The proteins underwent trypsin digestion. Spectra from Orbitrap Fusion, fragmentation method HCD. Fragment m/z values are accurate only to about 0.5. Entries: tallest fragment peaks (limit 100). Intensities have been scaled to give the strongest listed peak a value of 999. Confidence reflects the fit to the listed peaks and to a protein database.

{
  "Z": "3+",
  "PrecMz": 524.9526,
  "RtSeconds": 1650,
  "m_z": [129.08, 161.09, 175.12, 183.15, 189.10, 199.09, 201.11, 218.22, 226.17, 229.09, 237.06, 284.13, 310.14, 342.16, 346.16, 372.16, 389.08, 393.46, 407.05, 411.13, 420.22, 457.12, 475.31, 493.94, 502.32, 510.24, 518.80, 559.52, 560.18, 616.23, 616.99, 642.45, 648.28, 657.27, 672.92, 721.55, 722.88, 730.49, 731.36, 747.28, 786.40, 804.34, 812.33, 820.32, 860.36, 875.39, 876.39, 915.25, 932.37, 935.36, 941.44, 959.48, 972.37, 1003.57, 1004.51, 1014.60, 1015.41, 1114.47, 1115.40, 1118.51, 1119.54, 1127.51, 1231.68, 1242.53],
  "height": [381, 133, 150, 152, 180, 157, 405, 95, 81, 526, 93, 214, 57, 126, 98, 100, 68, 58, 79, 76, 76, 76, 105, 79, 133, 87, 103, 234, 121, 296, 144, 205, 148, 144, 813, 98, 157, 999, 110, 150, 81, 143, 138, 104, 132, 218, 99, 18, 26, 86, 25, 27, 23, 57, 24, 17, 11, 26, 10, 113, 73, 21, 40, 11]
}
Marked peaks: 218.22 (y2); 346.16 (y3); 475.31 (y4); 804.34 (y7); 875.39 (y8); 1003.57 (y9); 502.32 (y9(2+)); 1118.51 (y10); 560.18 (y10(2+)); 1231.68 (y11); 616.23 (y11(2+)); 672.92 (y12(2+)); 730.49 (y13(2+)); 229.09 (b2); 342.16 (b3); 129.08 (y1-18); 457.12 (y4-18); 657.27 (y6-18); 786.40 (y7-18); 721.55 (y13-18(2+)); 201.11 (a2); 876.39 (y8+i); 1004.51 (y9+i); 1119.54 (y10+i)
Sequence: IDLLDKAEAEEKAK (99%)
Elemental formula: C68H117N17O25
Share of listed intensity explained: 58%
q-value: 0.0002
Neutral mass: 1571.836 Da
Residues whose order the peaks leave open: E8-E10, A13-K14